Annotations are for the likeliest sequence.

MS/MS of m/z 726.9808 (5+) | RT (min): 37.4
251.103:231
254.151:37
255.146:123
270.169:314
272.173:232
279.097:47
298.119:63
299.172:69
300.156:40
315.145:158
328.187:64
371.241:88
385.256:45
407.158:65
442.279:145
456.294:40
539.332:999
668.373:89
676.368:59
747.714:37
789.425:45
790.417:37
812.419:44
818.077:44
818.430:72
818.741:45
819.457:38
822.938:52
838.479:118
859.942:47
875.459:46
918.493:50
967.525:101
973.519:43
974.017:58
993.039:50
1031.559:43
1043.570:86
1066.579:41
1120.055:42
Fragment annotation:
y2-NH3 255.146
y5^2 270.169
y2 272.173
AIN internal 299.172
DAI internal 300.156
b3 328.187
y3 371.241
y4 442.279
y5 539.332
y6 668.373
b21^3 818.077
y8 838.479
y9 967.525
Candidate: VLDPLM(ox)HQLRNDEFKDDAINALVELGEPAVPR (high)
PTMs: oxidation on M6 | Chemical formula: C159H256N44O51S | Theoretical neutral mass: 3629.8512 Da | Precursor mass error: +4.5 ppm | Backbone bonds with an ion: 9 of 31 | Protein's organism: Nitrospira moscoviensis | Precursor neutral mass: 3629.868 Da

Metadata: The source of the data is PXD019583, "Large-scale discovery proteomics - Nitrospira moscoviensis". Sampled organism(s): Nitrospira moscoviensis. Sample conditions: strain: M-1; genome: NZ_CP011801.1; material: cells; medium: NOB mineral salts medium with nitrite; setting: membrane bioreactor, steady state; extract: membrane protein fraction (DDM solubilised). Protease: trypsin. Acquired on Q Exactive.